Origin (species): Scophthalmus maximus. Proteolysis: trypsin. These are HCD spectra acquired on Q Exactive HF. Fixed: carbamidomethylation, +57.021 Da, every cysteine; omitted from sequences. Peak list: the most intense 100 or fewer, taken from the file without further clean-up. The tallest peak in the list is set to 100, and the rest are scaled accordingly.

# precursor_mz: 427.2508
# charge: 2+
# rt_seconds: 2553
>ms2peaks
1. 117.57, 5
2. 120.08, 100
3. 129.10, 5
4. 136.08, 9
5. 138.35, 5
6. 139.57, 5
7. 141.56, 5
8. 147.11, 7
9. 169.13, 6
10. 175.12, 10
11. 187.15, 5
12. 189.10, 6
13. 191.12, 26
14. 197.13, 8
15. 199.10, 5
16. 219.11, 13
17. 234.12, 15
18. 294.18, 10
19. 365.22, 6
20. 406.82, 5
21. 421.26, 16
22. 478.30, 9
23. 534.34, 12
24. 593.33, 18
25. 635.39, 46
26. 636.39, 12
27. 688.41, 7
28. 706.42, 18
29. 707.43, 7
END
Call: FATLFVR
Match probability: 99%
Mods: none
Monoisotopic mass: 852.4858 Da
Precursor mass error: +1.5 ppm
Matched intensity: 67%
Backbone bonds with an ion: 5 of 6
Peaks accounted for: 175.12 (y1); 421.26 (y3); 534.34 (y4); 635.39 (y5); 706.42 (y6); 219.11 (b2); 688.41 (y6-18); 191.12 (a2); 120.08 (immonium F); 636.39 (y5 M+1); 707.43 (y6 M+1)